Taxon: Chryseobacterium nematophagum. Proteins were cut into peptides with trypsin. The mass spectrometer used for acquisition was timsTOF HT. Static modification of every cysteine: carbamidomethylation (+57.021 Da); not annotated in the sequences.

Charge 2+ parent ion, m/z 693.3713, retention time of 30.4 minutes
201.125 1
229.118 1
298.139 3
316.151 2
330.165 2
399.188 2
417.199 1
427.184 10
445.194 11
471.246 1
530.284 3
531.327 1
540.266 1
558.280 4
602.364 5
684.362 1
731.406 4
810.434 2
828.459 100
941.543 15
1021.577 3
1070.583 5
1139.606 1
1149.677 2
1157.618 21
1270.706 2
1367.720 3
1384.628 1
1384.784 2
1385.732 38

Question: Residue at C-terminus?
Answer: Arginine, written R.

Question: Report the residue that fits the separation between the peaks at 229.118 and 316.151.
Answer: The match is serine (S): gap 87.033, residue mass 87.032.

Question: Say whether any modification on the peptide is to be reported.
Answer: No reportable modification.

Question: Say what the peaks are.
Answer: 201.13 a2 | 229.12 b2 | 298.14 b3-18 | 316.15 b3 | 330.17 int ISE | 417.20 a4 | 427.18 b4-18 | 445.19 b4 | 530.28 a5 | 531.33 y4 | 540.27 b5-18 | 558.28 b5 | 602.36 y5 | 684.36 prec-18(2+) | 731.41 y6 | 828.46 y7 | 941.54 y8 | 1070.58 y9 | 1139.61 y10-18 | 1157.62 y10 | 1270.71 y11 | 1385.73 prec

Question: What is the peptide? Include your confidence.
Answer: DISELPEAEVKR (confident)

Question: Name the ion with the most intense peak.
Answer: Ion: y7. m/z: 828.459. Corresponds to the last 7 residues (PEAEVKR), charge 1+.